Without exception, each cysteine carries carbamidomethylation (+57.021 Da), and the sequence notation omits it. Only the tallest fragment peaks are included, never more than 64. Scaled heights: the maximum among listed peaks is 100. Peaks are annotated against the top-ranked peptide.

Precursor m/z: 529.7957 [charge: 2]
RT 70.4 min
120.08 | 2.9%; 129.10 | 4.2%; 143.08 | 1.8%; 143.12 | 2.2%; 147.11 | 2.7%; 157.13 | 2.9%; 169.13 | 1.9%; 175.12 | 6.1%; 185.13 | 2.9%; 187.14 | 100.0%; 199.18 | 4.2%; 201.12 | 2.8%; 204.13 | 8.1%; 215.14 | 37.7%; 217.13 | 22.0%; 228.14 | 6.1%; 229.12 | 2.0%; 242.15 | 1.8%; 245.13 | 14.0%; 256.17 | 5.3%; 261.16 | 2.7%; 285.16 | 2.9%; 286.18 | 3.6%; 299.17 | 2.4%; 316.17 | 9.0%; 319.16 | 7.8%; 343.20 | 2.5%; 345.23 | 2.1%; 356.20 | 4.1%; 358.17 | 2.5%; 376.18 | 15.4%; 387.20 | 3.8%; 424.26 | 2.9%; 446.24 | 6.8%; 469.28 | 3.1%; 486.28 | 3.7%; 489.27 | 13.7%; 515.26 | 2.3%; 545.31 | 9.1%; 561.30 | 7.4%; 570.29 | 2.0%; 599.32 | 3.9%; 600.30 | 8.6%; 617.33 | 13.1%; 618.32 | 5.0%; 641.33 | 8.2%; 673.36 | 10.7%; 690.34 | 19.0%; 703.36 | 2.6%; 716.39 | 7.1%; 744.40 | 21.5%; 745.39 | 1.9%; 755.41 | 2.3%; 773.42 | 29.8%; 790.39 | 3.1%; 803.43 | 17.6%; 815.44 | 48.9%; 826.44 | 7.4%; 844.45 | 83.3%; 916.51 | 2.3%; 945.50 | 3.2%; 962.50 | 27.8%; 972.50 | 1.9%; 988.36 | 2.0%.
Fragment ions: 147.11 -> y1, 204.13 -> y2, 319.16 -> y3, 376.18 -> y4, 489.27 -> y5, 617.33 -> y6, 716.39 -> y7, 773.42 -> y8, 844.45 -> y9, 215.14 -> b2, 286.18 -> b3, 343.20 -> b4, 129.10 -> y1-H2O, 358.17 -> y4-H2O, 600.30 -> y6-NH3, 424.26 -> b5-H2O, 187.14 -> a2, 157.13 -> int(LA-CO), 185.13 -> int(LA), 228.14 -> int(VQ), 242.15 -> int(QL), 285.16 -> int(GVQ), 299.17 -> int(QLG), 356.20 -> int(AGVQ)
Match: TLAGVQLGN[Deamidated]GK
Assignment confidence: 99%
Alternatives: none
Chemical formula: C45H79N13O16
Theoretical neutral mass: 1057.5768 Da
Precursor error: +0.1 ppm
Bond coverage: 9 of 10
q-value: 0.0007
Precursor neutral mass: 1057.577 Da

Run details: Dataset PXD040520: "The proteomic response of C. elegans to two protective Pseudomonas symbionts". Sample origin: Caenorhabditis elegans. Sample conditions: material: whole body; genotype: wild type; treatment: Escherichia coli OP50 (control); time: 12 h post L4 (young adult); medium: peptone-free medium plates. Protein cleavage by trypsin. Run on Orbitrap Fusion Lumos, fragmented with HCD.